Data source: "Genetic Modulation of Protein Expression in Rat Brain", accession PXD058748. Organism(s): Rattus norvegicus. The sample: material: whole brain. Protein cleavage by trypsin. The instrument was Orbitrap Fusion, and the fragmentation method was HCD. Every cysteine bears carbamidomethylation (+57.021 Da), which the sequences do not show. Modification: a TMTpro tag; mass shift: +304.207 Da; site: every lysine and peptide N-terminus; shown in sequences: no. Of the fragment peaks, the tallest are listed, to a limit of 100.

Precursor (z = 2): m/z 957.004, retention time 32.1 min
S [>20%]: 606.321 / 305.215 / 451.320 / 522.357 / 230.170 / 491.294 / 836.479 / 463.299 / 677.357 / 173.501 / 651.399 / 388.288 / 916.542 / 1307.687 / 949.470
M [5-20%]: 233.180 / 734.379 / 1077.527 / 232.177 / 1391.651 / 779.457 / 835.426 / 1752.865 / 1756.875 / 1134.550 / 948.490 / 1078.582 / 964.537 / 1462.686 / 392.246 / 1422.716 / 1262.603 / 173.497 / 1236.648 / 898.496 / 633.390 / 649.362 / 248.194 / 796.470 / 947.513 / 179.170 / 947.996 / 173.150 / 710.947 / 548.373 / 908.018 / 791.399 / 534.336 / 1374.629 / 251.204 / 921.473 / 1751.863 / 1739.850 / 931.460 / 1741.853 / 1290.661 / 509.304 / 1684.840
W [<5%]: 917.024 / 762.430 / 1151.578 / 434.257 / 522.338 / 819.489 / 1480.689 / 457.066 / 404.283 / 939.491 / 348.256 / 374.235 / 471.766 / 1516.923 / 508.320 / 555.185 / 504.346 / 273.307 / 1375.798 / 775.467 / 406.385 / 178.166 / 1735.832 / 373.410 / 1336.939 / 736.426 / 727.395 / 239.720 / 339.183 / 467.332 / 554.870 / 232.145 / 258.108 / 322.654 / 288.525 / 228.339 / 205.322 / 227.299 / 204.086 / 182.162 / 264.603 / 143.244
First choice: WDAGTNQGQEAK [99%]
Modified residues: only the fixed ones
Theoretical neutral mass: 1911.9936 Da
Matched intensity: 61%
Neutral mass: 1911.993 Da
Explained peaks:
258.108  int(QE)
305.215  whole tag
451.320  y1
463.299  a1
491.294  b1
504.346  y2-H2O
522.357  y2
606.321  b2
633.390  y3-H2O
649.362  a3
651.399  y3
677.357  b3
734.379  b4
762.430  y4-NH3
779.457  y4
835.426  b5
836.479  y5
921.473  a6
931.460  b6-H2O
947.513  y6-NH3
947.996  p-H2O^2
948.490  p-NH3^2
949.470  b6
964.537  y6
1077.527  b7
1078.582  y7
1134.550  b8
1236.648  y9
1262.603  b9
1290.661  y10-NH3
1307.687  y10
1374.629  b10-NH3
1391.651  b10
1422.716  y11
1462.686  b11